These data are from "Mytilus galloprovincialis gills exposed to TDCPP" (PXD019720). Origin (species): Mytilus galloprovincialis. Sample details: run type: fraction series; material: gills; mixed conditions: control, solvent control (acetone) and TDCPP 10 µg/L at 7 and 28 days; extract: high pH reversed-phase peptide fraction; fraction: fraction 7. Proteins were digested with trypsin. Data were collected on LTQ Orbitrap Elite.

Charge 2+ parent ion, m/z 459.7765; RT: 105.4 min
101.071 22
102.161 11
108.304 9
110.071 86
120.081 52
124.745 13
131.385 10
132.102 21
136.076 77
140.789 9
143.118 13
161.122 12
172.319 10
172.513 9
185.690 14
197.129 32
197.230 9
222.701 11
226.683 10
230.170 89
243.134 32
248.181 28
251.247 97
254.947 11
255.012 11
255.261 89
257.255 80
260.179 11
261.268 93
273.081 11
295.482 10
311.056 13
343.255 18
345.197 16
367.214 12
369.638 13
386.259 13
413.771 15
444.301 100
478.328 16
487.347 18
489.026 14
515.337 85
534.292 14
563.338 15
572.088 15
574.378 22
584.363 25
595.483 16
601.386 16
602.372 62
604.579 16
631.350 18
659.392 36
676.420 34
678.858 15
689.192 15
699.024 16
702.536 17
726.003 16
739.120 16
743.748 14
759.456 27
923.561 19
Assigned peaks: 132.102 (y1); 343.255 (b1); 444.301 (b2); 515.337 (b3); 602.372 (b4); 659.392 (b5); 243.134 (y2-NH3); 584.363 (b4-H2O); 487.347 (a3); 574.378 (a4); 101.071 (immonium Q); 230.170 (intact tag)
Candidate sequences: {"(+229.16)-ITASGQL": "98%"}
Mods: a TMT 6/10/11-plex tag on the N-terminus
Elemental formula: C37[13C]4H72N9[15N]O13
Monoisotopic mass: 917.5385 Da
Precursor mass error: -0.0 ppm
Backbone bonds with an ion: 6 of 6
Protein's organism: Mytilus galloprovincialis
Neutral mass: 917.538 Da